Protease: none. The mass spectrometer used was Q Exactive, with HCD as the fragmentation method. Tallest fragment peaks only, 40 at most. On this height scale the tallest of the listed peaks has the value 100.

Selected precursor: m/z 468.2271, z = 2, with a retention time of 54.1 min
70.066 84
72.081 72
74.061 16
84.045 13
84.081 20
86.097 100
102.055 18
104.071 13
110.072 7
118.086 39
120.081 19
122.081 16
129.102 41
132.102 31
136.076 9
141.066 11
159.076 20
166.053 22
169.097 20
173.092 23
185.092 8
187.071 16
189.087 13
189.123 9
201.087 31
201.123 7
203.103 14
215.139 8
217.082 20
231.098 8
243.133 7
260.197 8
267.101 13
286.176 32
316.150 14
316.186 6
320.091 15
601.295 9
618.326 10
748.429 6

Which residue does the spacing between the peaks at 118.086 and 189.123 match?
The distance between the peaks is 71.037, which fits the residue mass of alanine (A), 71.037.

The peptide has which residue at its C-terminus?
V = valine.

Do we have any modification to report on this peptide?
None.

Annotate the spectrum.
118.086 -> y1; 189.123 -> y2; 286.176 -> y3; 201.087 -> b2; 173.092 -> a2; 70.066 -> Imm-P; 72.081 -> Imm-V; 74.061 -> Imm-T; 84.045 -> Imm-E-H2O; 102.055 -> Imm-E; 120.081 -> Imm-F

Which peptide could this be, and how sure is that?
  AEFNSTPAV	95%

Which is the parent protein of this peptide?
Nardilysin (NRDC, O43847), residues 782 to 790.

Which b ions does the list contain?
b2.